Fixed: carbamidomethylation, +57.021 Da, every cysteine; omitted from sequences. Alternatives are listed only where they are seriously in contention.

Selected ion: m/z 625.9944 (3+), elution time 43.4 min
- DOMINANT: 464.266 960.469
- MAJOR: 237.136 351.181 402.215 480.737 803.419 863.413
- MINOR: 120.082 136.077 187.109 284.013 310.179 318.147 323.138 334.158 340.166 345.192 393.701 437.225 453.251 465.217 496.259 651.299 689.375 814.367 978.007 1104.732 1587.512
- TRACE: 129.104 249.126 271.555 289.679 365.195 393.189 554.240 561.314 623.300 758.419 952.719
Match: VHNLPQNLPGYFWYK (0.99)
Modified residues: none
Precursor mass error: +7.8 ppm
Intensity explained: 86%
Cleavages seen: 10 of 14
Protein: Pregnancy-specific beta-1-glycoprotein 9 (PSG9, Q00887)
Location: 55-69
Peaks accounted for: [(120.082, "immonium F"), (129.104, "y1-H2O"), (136.077, "immonium Y"), (237.136, "b2"), (310.179, "y2"), (318.147, "int. PGY"), (334.158, "b3-NH3"), (340.166, "int. PQN"), (345.192, "b6^2+"), (351.181, "b3"), (365.195, "int. HNL"), (393.701, "b7-NH3^2+"), (402.215, "b7^2+"), (453.251, "int. NLPQ"), (464.266, "b4"), (465.217, "int. PGYF"), (480.737, "y7^2+"), (496.259, "y3"), (554.240, "int. GYFW"), (561.314, "b5"), (651.299, "int. PGYFW"), (689.375, "b6"), (803.419, "b7"), (814.367, "int. PGYFWY"), (863.413, "y6"), (960.469, "y7")]

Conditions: Material from Homo sapiens was analysed. Spectra were acquired by HCD fragmentation.